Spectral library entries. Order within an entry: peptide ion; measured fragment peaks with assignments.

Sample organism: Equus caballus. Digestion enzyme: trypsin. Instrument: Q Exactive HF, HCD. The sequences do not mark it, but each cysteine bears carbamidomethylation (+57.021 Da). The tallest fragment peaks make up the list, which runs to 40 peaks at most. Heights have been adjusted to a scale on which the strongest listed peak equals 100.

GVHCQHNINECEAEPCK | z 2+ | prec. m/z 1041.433
(228.17;7)
(230.10;6) = internal PC-CO
(258.09;17) = internal PC
(276.15;5) = b(3)-H2O
(294.16;12) = b(3)
(307.14;14) = y(2)
(386.18;7) = y(3)-H2O
(404.20;100) = y(3)
(454.18;6) = b(4)
(515.23;9) = y(4)-H2O
(533.24;7) = y(4)
(582.24;9) = b(5)
(604.28;9) = y(5)
(691.31;6) = a(6)
(719.30;11) = b(6)
(739.79;8) = b(12)++
(775.32;9) = b(13)++
(833.35;10) = b(7)
(839.84;7) = b(14)++
(893.35;6) = y(7)
(946.43;14) = b(8)
(963.39;16) = y(15)++
(1023.92;6)
(1032.44;6) = p-H2O++
(1032.92;14) = p-NH3++
(1060.47;6) = b(9)
(1136.43;10) = y(9)
(1189.52;8) = b(10)
(1249.51;5) = y(10)
(1363.56;10) = y(11)
(1364.55;4)
(1478.58;8) = b(12)
(1500.62;13) = y(12)
(1522.60;6)
(1549.62;9) = b(13)
(1650.67;6) = a(14)
(1661.65;7) = b(14)-NH3
(1678.67;44) = b(14)
(1679.65;23)
(1788.70;6) = y(14)
Match probability: 99%

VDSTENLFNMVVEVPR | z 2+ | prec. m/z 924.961
(171.15;10)
(199.14;8)
(217.08;4)
(228.17;28)
(272.17;11) = y(2)
(286.18;4)
(331.13;11)
(343.16;4)
(357.25;6)
(371.24;5) = y(3)
(402.20;5)
(411.22;5)
(430.19;22)
(484.24;5)
(486.29;4)
(500.29;6) = y(4)
(512.24;10)
(524.31;6)
(529.26;17)
(583.31;5)
(599.35;7) = y(5)
(611.30;4)
(623.38;6)
(628.33;11)
(642.35;5)
(698.43;8) = y(6)
(752.42;11)
(829.46;5) = y(7)
(943.51;12) = y(8)
(944.50;5)
(1040.50;5)
(1090.57;21) = y(9)
(1108.66;100)
(1203.67;5) = y(10)
(1221.75;32)
(1317.70;7) = y(11)
(1320.81;8)
(1434.86;7)
(1446.74;4) = y(12)
(1650.92;7)
Match probability: 99%